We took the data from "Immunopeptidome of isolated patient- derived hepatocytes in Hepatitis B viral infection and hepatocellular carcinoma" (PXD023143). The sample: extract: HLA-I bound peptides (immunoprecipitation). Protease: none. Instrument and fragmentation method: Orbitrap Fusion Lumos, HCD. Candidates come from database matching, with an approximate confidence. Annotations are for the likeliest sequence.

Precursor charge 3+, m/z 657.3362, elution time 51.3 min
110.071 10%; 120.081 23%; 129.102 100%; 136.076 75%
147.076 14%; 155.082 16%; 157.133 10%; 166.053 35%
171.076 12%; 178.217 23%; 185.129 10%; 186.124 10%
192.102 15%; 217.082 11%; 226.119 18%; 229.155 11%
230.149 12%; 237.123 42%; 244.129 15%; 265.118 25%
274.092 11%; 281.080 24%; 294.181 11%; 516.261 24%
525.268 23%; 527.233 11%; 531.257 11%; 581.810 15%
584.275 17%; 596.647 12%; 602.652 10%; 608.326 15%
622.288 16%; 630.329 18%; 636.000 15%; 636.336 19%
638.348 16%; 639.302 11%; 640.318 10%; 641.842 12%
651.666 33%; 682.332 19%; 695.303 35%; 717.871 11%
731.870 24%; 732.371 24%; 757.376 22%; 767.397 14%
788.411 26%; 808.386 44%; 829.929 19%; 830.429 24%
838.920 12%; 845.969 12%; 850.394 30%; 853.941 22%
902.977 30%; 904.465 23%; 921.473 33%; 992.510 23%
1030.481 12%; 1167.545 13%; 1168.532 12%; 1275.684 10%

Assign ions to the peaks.
166.053,y1+
281.080,y2+
695.303,y6+
808.386,y7+
921.473,y8+
992.510,y9+
732.371,y13++
265.118,b2+
622.288,b5+
850.394,b7+
525.268,b9++
581.810,b10++
1275.684,b11+
638.348,b11++
902.977,b16++
217.082,y2-CH4SO+
516.261,b9-H2O++
237.123,a2+
636.000,precursor-CH4SO+++
651.666,precursor-NH3+++
157.133,internal AL-CO
185.129,internal AL
244.129,internal KD
136.076,immonium Y
636.336,precursor-CH4SO+++ iso1

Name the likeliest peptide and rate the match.
  YTNKDLDKALLKASQDM[Oxidation] (confidence 0.99)

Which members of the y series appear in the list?
y1, y2, y6, y7, y8, y9 and y13.

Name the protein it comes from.
Hydroxymethylglutaryl-CoA synthase, mitochondrial (HMGCS2, P54868), residues 347 to 363.

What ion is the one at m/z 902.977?
m/z 902.977 corresponds to b16++, i.e. the first 16 residues (YTNKDLDKALLKASQD), charge 2+.

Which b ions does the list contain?
b2, b5, b7, b9, b10, b11 and b16.